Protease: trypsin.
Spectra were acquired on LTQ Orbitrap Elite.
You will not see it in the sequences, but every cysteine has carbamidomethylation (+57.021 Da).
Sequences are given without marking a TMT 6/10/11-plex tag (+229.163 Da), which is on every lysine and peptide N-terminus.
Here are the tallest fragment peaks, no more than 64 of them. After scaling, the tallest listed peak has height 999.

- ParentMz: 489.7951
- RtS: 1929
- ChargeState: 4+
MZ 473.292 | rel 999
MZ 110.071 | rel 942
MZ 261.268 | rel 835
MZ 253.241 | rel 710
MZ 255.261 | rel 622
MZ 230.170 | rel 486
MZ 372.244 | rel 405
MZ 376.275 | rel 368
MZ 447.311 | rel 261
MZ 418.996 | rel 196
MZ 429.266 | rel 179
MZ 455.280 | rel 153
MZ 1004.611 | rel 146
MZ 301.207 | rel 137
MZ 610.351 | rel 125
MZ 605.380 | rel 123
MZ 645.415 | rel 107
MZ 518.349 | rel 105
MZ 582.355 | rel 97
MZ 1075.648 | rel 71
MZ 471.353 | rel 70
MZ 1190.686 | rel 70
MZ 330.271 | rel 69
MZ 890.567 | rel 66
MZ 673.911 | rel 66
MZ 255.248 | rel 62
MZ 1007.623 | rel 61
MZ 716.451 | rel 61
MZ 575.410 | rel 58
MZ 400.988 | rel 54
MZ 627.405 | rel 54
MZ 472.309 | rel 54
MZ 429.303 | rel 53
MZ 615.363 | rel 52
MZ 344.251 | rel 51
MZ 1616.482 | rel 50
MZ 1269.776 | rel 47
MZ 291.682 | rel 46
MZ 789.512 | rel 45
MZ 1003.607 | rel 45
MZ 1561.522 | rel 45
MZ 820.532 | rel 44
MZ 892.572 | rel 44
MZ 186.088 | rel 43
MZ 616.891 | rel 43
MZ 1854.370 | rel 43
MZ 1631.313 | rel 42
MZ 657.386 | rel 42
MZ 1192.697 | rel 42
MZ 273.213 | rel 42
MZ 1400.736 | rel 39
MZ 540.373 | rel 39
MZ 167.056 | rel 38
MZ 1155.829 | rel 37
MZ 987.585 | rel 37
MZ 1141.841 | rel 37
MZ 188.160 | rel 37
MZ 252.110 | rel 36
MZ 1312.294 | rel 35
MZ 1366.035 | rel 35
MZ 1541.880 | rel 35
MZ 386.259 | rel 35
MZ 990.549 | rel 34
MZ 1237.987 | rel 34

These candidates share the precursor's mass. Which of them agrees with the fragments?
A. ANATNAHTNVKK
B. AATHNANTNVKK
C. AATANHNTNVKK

The answer is B, AATHNANTNVKK. The b and y ion matches total 2 for A, 7 for B and 4 for C.

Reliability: almost certain, 99%
Matched peaks: 110.071 imm. H, 230.170 whole tag, 273.213 a1, 301.207 b1, 344.251 a2, 372.244 b2, 376.275 y1, 455.280 b3-H2O, 473.292 b3, 582.355 a4, 610.351 b4, 616.891 y7++, 673.911 y8++